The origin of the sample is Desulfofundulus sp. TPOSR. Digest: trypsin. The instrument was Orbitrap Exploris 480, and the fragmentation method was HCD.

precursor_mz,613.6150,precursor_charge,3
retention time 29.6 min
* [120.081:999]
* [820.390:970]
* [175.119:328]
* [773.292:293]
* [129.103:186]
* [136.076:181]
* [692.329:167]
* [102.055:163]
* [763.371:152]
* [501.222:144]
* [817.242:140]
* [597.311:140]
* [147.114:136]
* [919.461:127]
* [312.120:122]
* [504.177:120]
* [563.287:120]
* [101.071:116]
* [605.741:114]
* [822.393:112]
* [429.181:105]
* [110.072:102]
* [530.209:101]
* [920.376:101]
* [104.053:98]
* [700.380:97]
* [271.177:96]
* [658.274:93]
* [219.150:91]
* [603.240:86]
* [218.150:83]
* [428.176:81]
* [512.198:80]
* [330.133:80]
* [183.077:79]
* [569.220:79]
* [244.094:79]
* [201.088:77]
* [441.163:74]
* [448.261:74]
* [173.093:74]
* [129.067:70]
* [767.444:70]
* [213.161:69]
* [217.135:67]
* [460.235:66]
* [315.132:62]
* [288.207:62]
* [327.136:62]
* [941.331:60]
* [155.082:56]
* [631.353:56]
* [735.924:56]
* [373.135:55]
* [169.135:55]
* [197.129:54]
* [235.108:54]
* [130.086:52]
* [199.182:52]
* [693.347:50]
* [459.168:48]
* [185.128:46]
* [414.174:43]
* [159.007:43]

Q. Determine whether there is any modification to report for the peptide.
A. No modifications to list.

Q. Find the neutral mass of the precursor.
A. 1837.823 Da, found by subtracting 1.00728 from the m/z and multiplying the difference by 3.

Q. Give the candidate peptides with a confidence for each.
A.
#1 EAEEAGADFVGAEDMVAK	99%

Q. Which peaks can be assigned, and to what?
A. int. AG-CO (101.071) | a1 (102.055) | Imm-M (104.053) | Imm-F (120.081) | int. AG (129.067) | y1-H2O (129.103) | y1-NH3 (130.086) | y1 (147.114) | a2 (173.093) | b2-H2O (183.077) | b2 (201.088) | y2 (218.150) | int. GAD (244.094) | b3-H2O (312.120) | int. AGAD (315.132) | b3 (330.133) | int. GAED (373.135) | b4-H2O (441.163) | y4 (448.261) | b4 (459.168) | y9++ (460.235) | b5-H2O (512.198) | b5 (530.209) | y5 (563.287) | b6-H2O (569.220) | b7 (658.274) | y6 (692.329) | y7 (763.371) | b8 (773.292) | y8 (820.390) | y9 (919.461) | b9 (920.376)

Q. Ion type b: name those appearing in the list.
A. b2, b3, b4, b5, b7, b8 and b9.

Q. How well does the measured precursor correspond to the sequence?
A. We calculate m/z 613.6086, so the error is +10.4 ppm.